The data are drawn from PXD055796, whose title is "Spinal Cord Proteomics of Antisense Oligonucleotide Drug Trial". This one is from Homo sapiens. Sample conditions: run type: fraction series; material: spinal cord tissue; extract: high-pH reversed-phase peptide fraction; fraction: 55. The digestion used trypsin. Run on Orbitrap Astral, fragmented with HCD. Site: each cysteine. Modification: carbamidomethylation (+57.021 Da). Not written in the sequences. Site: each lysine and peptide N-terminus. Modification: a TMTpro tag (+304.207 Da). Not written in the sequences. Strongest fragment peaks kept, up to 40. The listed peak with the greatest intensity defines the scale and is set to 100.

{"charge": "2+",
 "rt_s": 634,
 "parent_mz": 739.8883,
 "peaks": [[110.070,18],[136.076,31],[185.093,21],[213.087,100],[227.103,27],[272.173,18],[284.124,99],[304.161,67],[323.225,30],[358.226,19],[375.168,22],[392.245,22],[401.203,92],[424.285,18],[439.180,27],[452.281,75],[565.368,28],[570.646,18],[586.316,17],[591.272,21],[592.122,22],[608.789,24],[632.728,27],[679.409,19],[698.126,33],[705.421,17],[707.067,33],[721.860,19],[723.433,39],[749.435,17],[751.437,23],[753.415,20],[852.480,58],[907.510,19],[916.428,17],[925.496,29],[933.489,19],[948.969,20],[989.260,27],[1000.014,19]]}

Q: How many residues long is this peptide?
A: The peptide has 11 residues.

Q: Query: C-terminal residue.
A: Valine (V)

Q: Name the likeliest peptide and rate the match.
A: FLGTEPEPDAV
Chance of being right: 99%

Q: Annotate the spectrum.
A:
  284.124 int(PDA)
  401.203 y4
  452.281 b1
  852.480 b5
  723.433 b4
  565.368 b2
  439.180 int(PEPD)
  424.285 a1
  705.421 b4-H2O